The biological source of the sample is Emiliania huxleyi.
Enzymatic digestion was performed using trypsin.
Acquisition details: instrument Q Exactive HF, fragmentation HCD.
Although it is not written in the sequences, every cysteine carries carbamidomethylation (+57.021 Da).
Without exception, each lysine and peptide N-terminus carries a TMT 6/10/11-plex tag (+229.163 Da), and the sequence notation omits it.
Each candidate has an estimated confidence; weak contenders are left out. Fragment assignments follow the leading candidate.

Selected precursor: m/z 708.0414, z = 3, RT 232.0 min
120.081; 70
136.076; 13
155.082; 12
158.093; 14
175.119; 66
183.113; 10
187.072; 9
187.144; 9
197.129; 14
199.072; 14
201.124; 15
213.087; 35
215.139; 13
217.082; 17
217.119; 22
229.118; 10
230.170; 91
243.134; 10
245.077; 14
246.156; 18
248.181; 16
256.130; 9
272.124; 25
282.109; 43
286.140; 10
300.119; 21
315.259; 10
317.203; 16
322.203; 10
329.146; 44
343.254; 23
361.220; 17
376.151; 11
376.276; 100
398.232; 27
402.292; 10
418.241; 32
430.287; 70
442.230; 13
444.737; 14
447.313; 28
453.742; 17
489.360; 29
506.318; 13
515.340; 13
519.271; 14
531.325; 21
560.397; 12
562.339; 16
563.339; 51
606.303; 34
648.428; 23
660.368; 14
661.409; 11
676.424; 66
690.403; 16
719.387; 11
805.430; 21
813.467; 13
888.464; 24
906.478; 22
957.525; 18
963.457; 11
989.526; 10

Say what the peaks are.
- 136.076: imm Y
- 158.093: y_1-NH3
- 175.119: y_1
- 230.170: tag ion
- 246.156: y_2
- 282.109: internal-PDS-H2O
- 300.119: internal-PDS
- 315.259: a_1
- 343.254: b_1
- 506.318: b_2
- 519.271: y_4
- 563.339: b_3
- 606.303: y_5
- 648.428: a_4
- 676.424: b_4
- 719.387: y_6
- 957.525: b_7-H2O
- 963.457: y_8

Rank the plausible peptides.
LYGLPDSLADELSCIAR (0.99)
Further peaks fit a co-eluting peptide: SLPYDTLLSELEIGSVR (3+), giving y_3 361.220, y_4 418.241, b_2 430.287, y_5 531.325, y_6 660.368, b_4 690.403, b_5 805.430, b_6 906.478, y_9 989.526